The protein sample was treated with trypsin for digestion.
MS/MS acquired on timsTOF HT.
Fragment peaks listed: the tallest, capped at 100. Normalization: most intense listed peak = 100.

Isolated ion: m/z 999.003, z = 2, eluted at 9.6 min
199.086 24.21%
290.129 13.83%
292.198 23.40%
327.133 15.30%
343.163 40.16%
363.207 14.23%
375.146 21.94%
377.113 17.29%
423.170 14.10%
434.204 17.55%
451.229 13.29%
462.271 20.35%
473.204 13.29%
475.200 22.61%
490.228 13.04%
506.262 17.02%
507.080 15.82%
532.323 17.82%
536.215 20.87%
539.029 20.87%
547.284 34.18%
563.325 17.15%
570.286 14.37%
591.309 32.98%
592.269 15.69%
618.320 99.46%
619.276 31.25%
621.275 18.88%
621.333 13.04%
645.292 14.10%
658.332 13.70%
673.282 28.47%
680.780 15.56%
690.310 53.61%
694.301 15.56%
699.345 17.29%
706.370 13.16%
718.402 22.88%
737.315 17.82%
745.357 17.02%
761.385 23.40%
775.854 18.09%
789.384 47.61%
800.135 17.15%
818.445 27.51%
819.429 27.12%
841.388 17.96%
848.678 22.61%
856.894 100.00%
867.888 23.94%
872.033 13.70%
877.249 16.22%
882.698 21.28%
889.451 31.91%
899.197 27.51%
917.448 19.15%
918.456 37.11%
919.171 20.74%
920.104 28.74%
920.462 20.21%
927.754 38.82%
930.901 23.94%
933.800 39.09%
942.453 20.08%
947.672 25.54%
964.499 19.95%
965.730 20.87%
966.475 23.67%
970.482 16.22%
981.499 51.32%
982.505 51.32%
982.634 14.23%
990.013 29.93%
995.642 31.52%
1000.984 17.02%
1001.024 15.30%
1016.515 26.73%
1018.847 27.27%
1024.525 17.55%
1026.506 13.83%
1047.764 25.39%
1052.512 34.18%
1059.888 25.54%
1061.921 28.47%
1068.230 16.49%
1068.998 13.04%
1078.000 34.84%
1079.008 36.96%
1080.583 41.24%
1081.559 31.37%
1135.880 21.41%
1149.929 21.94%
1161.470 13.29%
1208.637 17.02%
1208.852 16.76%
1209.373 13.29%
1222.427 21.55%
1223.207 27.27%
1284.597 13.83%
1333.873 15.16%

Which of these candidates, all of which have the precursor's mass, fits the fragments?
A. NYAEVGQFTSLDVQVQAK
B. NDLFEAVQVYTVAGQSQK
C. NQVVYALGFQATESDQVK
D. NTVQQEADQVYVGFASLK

Selected: B, NDLFEAVQVYTVAGQSQK. Series b and y, matched ions: 0 for A, 13 for B, 0 for C and 0 for D.

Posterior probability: 0.99
Matched peaks: y5 = 547.284, y6 = 618.320, y8 = 818.445, y9 = 981.499, y10 = 1080.583, y11 = 1208.637, b3 = 343.163, b4 = 490.228, b5 = 619.276, b6 = 690.310, b7 = 789.384, b8 = 917.448, b9 = 1016.515, y9-NH3 = 964.499, y15-NH3^2 = 819.429, b4-NH3 = 473.204, b6-NH3 = 673.282, a7 = 761.385, a8 = 889.451, precursor-H2O^2 = 990.013, y9 iso1 = 982.505